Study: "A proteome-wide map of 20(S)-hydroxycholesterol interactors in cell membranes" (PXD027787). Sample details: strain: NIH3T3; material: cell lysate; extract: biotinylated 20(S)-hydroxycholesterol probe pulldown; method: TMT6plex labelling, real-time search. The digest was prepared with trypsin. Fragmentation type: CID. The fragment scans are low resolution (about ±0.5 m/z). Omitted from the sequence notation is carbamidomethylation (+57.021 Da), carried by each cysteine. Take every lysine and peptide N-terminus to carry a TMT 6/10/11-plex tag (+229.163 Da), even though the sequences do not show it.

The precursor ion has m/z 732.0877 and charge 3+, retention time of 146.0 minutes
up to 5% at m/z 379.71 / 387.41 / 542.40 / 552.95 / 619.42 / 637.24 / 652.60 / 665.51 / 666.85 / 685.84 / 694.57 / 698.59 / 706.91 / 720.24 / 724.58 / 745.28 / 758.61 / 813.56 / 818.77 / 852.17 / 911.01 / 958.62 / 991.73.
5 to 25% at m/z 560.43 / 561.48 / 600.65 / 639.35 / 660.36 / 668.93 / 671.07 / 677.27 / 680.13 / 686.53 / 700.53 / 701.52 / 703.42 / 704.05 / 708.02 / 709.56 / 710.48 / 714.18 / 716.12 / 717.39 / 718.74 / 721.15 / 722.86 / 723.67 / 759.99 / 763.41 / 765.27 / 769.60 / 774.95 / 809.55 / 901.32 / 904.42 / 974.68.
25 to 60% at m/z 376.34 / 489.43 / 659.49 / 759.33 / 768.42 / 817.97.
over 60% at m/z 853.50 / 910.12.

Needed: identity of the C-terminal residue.
It is lysine (K).

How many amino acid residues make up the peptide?
17 residues long.

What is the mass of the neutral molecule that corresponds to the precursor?
2193.241 Da, found by subtracting 1.00728 from the m/z and multiplying the difference by 3.

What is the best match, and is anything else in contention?
NSLGGFVSTQDTVVALK - confident

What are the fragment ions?
y1 376.34; y2 489.43; y3 560.43; y4 659.49; y5 758.61; y7 974.68; b7 904.42; b12^2 718.74; b13^2 768.42; b14^2 817.97; b15^2 853.50; b16^2 910.12; y3-18 542.40; y11-18^2 686.53; b13-18^2 759.33; y3 iso1 561.48; y4 iso1 660.36

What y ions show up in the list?
y1, y2, y3, y4, y5 and y7.

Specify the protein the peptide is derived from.
CD109 antigen (Cd109, Q8R422), residues 1174 to 1190.